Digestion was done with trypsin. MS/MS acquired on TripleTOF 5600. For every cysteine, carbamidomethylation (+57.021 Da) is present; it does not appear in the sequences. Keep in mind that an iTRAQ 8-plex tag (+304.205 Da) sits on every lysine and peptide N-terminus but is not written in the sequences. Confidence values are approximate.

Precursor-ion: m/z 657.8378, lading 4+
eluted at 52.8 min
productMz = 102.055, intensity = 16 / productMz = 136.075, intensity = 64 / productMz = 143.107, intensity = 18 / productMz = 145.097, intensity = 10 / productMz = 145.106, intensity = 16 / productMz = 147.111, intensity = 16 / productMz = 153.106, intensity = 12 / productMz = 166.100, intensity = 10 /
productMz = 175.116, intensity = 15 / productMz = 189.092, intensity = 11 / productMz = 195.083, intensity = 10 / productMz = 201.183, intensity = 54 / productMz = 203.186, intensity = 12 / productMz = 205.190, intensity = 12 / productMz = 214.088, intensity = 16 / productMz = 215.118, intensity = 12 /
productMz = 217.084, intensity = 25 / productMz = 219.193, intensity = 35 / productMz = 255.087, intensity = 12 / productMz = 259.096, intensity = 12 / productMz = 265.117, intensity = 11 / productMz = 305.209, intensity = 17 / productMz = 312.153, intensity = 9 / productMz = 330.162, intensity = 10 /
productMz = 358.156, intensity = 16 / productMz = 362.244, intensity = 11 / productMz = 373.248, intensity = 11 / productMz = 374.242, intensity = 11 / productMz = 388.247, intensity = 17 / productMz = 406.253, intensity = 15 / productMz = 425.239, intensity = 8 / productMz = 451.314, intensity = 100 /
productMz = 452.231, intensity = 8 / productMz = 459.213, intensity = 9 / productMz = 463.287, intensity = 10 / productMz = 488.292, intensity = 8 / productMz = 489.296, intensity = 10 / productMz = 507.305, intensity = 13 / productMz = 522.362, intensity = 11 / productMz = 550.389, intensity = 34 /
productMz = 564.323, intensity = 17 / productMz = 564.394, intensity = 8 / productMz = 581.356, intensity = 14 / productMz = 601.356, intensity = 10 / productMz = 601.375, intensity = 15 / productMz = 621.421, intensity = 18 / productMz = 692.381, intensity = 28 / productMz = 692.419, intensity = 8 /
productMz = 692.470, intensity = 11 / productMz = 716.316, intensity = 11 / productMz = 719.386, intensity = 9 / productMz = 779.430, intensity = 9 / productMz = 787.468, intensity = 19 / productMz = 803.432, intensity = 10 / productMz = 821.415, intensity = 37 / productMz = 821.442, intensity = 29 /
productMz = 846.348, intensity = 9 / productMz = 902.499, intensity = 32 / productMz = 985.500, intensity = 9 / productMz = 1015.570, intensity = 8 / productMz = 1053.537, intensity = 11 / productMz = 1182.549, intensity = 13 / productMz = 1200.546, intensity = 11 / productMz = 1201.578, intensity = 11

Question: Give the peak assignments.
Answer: 451.314 = y1 +K, 550.389 = y2 +V, 621.421 = y3 +A, 692.470 = y4 +A, 779.430 = y11^2, 406.253 = b1 +T, 507.305 = b2 +T, 564.323 = b3 +G, 692.381 = b4 +Q, 821.442 = b5 +E, 1200.546 = b8 +YSE, 489.296 = b2-18, 803.432 = b5-18, 1182.549 = b8-18, 312.153 = internal SEL-18, 330.162 = internal SEL, 102.055 = imm(E), 136.075 = imm(Y), 305.209 = tag ion

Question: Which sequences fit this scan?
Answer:
1) TTGQEYSELLSEFM[Oxidation]AAVK, probability 99%

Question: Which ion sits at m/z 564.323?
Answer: That peak, m/z 564.323, is b3: the first 3 residues (TTG), charge 1+.

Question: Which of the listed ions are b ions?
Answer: b1, b2, b3, b4, b5 and b8.

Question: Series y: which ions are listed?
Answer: y1, y2, y3, y4 and y11.